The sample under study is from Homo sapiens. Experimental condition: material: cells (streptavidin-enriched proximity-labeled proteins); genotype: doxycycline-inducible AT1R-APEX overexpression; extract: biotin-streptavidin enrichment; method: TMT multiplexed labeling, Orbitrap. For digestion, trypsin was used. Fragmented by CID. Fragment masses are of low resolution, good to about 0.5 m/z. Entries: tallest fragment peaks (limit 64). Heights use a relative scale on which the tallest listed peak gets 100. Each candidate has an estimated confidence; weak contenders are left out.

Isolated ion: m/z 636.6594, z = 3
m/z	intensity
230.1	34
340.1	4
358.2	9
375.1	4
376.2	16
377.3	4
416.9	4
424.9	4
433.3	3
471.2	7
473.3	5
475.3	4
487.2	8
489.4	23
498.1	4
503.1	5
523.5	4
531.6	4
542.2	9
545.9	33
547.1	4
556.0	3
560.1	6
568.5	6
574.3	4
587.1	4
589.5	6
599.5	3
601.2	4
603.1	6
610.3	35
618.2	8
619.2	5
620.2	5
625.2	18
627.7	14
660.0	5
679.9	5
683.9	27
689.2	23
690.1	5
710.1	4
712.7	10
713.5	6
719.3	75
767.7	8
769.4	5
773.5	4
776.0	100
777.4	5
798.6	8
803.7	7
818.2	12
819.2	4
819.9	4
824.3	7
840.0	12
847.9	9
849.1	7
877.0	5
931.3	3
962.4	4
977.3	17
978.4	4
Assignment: [TMT6plex]-VTTMDAELEFAIQPN
Confidence: high, 90%
Modifications: a TMT 6/10/11-plex tag on the N-terminus
Chemical formula: C81[13C]4H135N18[15N]O28S
Calculated mass: 1906.9549 Da
Mass error: +0.8 ppm
Measured neutral mass: 1906.956 Da
Specificity: one end was not made by the enzyme
Peak identities: 776.0: b_12++, 719.3: b_11++, 610.3: b_9++, 230.1: y_2, 545.9: b_8++, 683.9: b_10++, 689.2: y_6, 489.4: b_7++, 977.3: b_7, 818.2: y_7, 840.0: b_13++, 542.2: y_5, 358.2: y_3, 471.2: y_4, 690.1: y_6 iso1, 777.4: b_5, 819.2: y_7 iso1, 978.4: b_7 iso1, 931.3: y_8